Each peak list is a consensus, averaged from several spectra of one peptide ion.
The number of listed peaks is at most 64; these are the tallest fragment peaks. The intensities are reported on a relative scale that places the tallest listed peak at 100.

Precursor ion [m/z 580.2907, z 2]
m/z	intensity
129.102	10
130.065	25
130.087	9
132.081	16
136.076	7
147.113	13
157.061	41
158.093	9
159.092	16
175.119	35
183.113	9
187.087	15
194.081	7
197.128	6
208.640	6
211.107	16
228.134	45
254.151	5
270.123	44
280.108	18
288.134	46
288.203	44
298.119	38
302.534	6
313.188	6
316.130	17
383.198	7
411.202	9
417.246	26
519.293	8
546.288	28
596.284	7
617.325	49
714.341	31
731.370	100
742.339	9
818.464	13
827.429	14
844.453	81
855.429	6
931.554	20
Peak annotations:
| m/z | ion |
|---|---|
| 175.12 | y1 +R |
| 288.20 | y2 +L |
| 417.25 | y3 +E |
| 546.29 | y4 +E |
| 617.33 | y5 +A |
| 731.37 | y6 +N |
| 844.45 | y7 +L |
| 316.13 | b2 +EW |
| 158.09 | y1-NH3 |
| 714.34 | y6-NH3 |
| 827.43 | y7-NH3 |
| 298.12 | b2-H2O |
| 411.20 | b3-H2O |
| 596.28 | b5-H2O |
| 288.13 | a2 |
| 228.13 | internal-LN |
| 159.09 | W immonium |
Possible peptides: {"EWLNAEELR": 0.99}
Modified residues: none
Formula: C51H78N14O17
Share of listed intensity explained: 65%
Stretches of unproven order: E1-W2

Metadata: The biological source of the sample is Escherichia coli. Fragmentation was done with HCD.